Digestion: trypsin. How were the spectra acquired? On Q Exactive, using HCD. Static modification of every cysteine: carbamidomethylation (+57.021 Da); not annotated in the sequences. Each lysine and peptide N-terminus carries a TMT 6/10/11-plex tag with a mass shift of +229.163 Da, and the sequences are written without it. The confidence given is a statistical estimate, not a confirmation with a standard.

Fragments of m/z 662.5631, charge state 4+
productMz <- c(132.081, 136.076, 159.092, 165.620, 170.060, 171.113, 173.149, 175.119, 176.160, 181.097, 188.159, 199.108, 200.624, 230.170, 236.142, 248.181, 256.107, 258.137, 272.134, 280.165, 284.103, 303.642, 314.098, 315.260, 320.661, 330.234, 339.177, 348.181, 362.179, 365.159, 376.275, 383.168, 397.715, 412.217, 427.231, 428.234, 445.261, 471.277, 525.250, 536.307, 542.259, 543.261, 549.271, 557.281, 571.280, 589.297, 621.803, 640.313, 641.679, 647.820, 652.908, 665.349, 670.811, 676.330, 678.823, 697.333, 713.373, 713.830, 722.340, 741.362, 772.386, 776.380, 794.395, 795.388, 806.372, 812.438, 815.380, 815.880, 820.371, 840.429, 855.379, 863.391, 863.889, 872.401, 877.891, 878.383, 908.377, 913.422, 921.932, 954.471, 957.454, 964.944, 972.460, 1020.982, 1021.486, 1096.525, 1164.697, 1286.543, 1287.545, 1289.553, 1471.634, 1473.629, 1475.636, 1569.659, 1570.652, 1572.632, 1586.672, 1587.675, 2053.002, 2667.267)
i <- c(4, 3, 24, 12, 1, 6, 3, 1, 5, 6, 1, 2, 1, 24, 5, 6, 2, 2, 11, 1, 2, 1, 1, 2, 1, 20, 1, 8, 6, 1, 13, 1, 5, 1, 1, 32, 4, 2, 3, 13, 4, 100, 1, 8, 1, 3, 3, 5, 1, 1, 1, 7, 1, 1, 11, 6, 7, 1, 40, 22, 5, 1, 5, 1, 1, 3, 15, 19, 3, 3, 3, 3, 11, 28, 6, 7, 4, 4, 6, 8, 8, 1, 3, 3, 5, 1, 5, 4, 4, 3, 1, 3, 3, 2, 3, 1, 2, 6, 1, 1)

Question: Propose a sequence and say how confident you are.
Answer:
1) M[Oxidation]DDPTVNWSNERYEECK (0.90)

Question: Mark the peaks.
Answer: Imm-Y 136.08, Imm-W 159.09, cleaved tag 230.17, y1 376.28, internal PTVN 412.22, b2-64 428.23, y2 536.31, b3-64 543.26, y6(2+) 557.28, y7(2+) 621.80, b4-64 640.31, y3 665.35, y8(2+) 678.82, y9-17(2+) 713.83, y9(2+) 722.34, b5-64 741.36, y4-18 776.38, y4 794.40, y10-18(2+) 806.37, y10(2+) 815.38, y10(2+) 13C 815.88, b6-64 840.43, y11-18(2+) 863.39, y11-17(2+) 863.89, y11(2+) 872.40, y12-17(2+) 913.42, y12(2+) 921.93, b7-64 954.47, y5 957.45, y13(2+) 972.46, y14(2+) 1020.98, y14(2+) 13C 1021.49, y6-17 1096.53

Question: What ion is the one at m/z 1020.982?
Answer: m/z 1020.982 is labelled y14(2+), which refers to the last 14 residues (PTVNWSNERYEECK), charge 2+.